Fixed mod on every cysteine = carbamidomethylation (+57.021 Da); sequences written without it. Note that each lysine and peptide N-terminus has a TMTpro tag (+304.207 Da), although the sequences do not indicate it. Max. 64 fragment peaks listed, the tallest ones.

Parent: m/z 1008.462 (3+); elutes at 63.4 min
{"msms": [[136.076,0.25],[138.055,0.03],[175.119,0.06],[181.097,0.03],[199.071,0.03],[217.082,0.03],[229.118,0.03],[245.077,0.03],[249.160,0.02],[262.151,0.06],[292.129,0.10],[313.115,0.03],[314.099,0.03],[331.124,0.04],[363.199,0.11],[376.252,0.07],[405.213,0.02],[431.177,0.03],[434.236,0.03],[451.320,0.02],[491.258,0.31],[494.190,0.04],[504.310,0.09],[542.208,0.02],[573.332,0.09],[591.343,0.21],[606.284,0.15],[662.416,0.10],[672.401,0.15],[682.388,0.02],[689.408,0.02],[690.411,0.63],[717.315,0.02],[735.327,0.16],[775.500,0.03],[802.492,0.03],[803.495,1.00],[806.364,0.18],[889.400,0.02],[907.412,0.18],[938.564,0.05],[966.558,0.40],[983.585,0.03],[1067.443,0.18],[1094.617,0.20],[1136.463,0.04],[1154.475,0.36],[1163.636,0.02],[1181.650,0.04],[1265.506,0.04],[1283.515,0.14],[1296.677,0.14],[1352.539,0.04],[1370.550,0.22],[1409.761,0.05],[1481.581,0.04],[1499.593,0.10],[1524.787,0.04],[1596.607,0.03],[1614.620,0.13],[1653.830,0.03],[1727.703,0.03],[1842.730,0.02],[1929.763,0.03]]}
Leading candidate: AQSVLYQSDLDESESCTAEDGATSR (confidence 99%)
PTMs: only the fixed ones | Formula: C116[13C]7H196N32[15N]2O52S | Monoisotopic mass: 3022.3634 Da | Intensity explained: 96% | Bond coverage: 24 of 24 | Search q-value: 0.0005 | Source protein: Adhesion G protein-coupled receptor L1 (Adgrl1, O88917) | Protein's organism: Rattus norvegicus | Neutral mass: 3022.364 Da | Order not fixed by the main ion series: none
Peak assignments:
  136.076 Imm-Y
  175.119 y1
  199.071 int. ES-H2O
  217.082 int. ES
  229.118 int. DL
  245.077 int. DE
  262.151 y2
  292.129 int. YQ
  313.115 int. QSD-H2O
  331.124 int. QSD
  363.199 y3
  376.252 b1
  405.213 int. LYQ
  431.177 int. SDLD
  434.236 y4
  491.258 y5
  494.190 int. YQSD
  504.310 b2
  573.332 b3-H2O
  591.343 b3
  606.284 y6
  662.416 a4
  672.401 b4-H2O
  690.411 b4
  717.315 y7-H2O
  735.327 y7
  775.500 a5
  803.495 b5
  806.364 y8
  889.400 y9-H2O
  907.412 y9
  938.564 a6
  966.558 b6
  1067.443 y10
  1094.617 b7
  1136.463 y11-H2O
  1154.475 y11
  1163.636 b8-H2O
  1181.650 b8
  1265.506 y12-H2O
  1283.515 y12
  1296.677 b9
  1352.539 y13-H2O
  1370.550 y13
  1409.761 b10
  1481.581 y14-H2O
  1499.593 y14
  1524.787 b11
  1596.607 y15-H2O
  1614.620 y15
  1653.830 b12
  1727.703 y16
  1842.730 y17
  1929.763 y18

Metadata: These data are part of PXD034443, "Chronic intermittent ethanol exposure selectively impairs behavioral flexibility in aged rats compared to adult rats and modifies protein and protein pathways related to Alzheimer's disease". The sample was prepared from Rattus norvegicus. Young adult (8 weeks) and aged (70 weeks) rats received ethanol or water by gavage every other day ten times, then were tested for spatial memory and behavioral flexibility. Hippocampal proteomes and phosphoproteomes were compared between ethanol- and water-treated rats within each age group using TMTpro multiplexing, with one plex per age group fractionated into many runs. Sample details: material: hippocampus; time: young adult (8 weeks old at start); tmt mix: ethanol gavage and water gavage rats; fraction: 10. Protease for the digest: trypsin. Instrument: Q Exactive HF.